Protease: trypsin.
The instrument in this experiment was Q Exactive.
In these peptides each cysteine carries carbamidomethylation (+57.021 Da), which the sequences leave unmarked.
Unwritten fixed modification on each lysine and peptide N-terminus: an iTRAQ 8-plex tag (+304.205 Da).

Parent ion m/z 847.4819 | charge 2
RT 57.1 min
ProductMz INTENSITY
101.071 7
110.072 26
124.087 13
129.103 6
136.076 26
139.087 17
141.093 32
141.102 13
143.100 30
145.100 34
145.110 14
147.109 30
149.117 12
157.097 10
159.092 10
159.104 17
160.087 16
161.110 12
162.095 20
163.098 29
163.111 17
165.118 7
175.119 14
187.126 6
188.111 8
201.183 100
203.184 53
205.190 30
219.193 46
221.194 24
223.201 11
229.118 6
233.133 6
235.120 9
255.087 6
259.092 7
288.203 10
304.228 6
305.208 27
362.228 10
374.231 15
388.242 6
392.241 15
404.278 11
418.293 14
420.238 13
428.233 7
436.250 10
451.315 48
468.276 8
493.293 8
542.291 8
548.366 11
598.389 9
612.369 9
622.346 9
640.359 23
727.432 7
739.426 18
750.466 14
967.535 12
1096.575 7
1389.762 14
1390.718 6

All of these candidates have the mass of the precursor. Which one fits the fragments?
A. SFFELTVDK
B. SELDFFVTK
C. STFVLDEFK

Answer: C
Compare the matched b and y ions: 2 for A, 2 for B and 9 for C.

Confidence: confident
Ions assigned: 451.32 [y1]; 598.39 [y2]; 727.43 [y3]; 392.24 [b1]; 493.29 [b2]; 640.36 [b3]; 739.43 [b4]; 967.54 [b6]; 1096.58 [b7]; 622.35 [b3-H2O]; 612.37 [a3]